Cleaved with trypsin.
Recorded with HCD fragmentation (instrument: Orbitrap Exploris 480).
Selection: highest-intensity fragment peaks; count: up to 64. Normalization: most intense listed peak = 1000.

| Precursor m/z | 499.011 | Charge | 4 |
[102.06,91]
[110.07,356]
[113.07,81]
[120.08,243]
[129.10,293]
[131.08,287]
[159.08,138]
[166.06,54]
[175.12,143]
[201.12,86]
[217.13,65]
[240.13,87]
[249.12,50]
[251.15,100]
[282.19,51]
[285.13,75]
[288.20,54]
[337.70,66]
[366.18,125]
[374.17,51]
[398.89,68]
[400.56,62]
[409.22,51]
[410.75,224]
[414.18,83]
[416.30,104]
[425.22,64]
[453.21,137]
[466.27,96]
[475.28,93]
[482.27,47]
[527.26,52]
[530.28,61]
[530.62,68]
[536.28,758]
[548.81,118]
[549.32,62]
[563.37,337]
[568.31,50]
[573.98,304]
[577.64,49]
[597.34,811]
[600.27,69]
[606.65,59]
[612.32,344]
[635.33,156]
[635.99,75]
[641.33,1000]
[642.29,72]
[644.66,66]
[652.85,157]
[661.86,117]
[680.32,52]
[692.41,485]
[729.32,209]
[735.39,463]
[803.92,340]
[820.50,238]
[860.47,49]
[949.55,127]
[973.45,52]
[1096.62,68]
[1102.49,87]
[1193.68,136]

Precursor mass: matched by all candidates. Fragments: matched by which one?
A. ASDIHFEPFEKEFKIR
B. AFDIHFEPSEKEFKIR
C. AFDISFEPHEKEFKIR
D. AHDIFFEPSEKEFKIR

Candidate A. Totals of matched b and y ions: 23 for A, 12 for B, 11 for C and 12 for D.

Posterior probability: 0.99
Labelled peaks: 102.06 (Imm-E), 110.07 (Imm-H), 120.08 (Imm-F), 131.08 (a2+), 159.08 (b2+), 175.12 (y1+), 251.15 (internal IH), 282.19 (y4++), 285.13 (internal HF), 288.20 (y2+), 337.70 (y5-H2O++), 366.18 (internal DIH), 374.17 (internal FEP), 410.75 (y6++), 416.30 (y3+), 453.21 (internal SDIH), 466.27 (y7-H2O++), 475.28 (y7++), 527.26 (internal IHFE), 536.28 (y12+++), 548.81 (y8++), 563.37 (y4+), 573.98 (y13+++), 597.34 (y9++), 612.32 (y14+++), 641.33 (y15+++), 652.85 (y10-H2O++), 661.86 (y10++), 692.41 (y5+), 735.39 (y11++), 803.92 (y12++), 820.50 (y6+), 860.47 (y13++), 949.55 (y7+), 1096.62 (y8+), 1193.68 (y9+)